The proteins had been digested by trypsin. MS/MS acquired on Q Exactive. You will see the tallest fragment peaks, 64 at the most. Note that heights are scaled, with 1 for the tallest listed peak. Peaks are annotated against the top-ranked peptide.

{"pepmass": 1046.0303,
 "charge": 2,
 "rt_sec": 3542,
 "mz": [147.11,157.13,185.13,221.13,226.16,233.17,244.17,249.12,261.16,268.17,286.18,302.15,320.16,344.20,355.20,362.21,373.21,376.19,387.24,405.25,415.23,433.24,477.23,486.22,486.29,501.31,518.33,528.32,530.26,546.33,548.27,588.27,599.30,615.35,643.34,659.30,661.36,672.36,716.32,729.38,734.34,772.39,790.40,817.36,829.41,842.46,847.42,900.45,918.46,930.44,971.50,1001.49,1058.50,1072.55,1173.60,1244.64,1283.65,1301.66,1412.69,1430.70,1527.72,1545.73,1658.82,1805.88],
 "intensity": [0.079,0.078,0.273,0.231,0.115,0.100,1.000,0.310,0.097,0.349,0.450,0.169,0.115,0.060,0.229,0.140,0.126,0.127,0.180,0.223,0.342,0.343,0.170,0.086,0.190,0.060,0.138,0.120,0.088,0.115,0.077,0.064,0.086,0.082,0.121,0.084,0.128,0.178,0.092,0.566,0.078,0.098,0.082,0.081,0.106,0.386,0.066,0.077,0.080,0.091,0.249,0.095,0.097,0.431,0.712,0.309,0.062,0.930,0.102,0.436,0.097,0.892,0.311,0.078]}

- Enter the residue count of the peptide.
  20 residues.

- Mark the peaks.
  {"147.11": "y1", "157.13": "a2", "185.13": "b2", "221.13": "int TF-CO", "226.16": "y2-H2O", "233.17": "int FL-CO", "244.17": "y2", "249.12": "int TF", "261.16": "int FL", "268.17": "b3-H2O", "286.18": "b3", "302.15": "int ATF-H2O", "320.16": "int ATF", "344.20": "int TFL-H2O", "355.20": "y3-H2O", "362.21": "int TFL", "373.21": "y3", "376.19": "int FLD", "405.25": "a4", "415.23": "b4-H2O", "433.24": "b4", "477.23": "int TFLD", "486.29": "y4", "518.33": "a5", "528.32": "b5-H2O", "546.33": "b5", "643.34": "b6-H2O", "661.36": "b6", "672.36": "y6", "729.38": "y7", "772.39": "b7-H2O", "790.40": "b7", "829.41": "b8-H2O", "842.46": "y8", "847.42": "b8", "900.45": "b9-H2O", "918.46": "b9", "971.50": "y9", "1001.49": "b10-H2O", "1072.55": "y10", "1173.60": "y11", "1244.64": "y12", "1283.65": "y13-H2O", "1301.66": "y13", "1412.69": "y14-H2O", "1430.70": "y14", "1527.72": "y15-H2O", "1545.73": "y15", "1658.82": "y16", "1805.88": "y17"}

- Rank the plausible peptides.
  #1 LATFLDEGATTELGGELEPK - secure

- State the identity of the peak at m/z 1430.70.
  The ion at m/z 1430.70 is y14, corresponding to the last 14 residues (EGATTELGGELEPK), charge 1+.